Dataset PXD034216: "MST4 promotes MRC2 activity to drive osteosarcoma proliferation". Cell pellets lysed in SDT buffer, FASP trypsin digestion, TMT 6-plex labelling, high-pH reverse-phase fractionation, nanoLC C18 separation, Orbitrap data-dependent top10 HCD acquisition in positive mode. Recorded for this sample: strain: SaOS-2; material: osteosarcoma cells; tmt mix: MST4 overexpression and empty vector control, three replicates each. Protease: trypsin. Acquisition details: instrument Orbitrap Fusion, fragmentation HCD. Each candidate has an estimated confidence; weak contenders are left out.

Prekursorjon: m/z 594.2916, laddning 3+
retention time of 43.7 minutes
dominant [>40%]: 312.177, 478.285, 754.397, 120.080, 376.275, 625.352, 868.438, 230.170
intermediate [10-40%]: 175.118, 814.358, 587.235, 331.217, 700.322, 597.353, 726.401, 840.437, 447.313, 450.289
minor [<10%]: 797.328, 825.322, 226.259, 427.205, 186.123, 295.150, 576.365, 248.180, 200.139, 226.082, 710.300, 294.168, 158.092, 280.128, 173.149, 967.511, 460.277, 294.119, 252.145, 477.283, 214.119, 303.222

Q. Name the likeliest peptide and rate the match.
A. [TMT6plex]-TFFENVNLC[Carbamidomethyl]DHR
Est. probability: 0.99
Competing matches: none in contention

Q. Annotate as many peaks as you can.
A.
| m/z | ion |
|---|---|
| 175.118 | y1+ |
| 312.177 | y2+ |
| 427.205 | y3+ |
| 587.235 | y4+ |
| 294.119 | y4++ |
| 700.322 | y5+ |
| 814.358 | y6+ |
| 331.217 | b1+ |
| 478.285 | b2+ |
| 625.352 | b3+ |
| 754.397 | b4+ |
| 868.438 | b5+ |
| 967.511 | b6+ |
| 158.092 | y1-NH3+ |
| 294.168 | y2-H2O+ |
| 295.150 | y2-NH3+ |
| 797.328 | y6-NH3+ |
| 460.277 | b2-H2O+ |
| 303.222 | a1+ |
| 450.289 | a2+ |
| 597.353 | a3+ |
| 726.401 | a4+ |
| 186.123 | internal-NV-CO |
| 214.119 | internal-NV |
| 120.080 | F immonium |
| 230.170 | intact tag |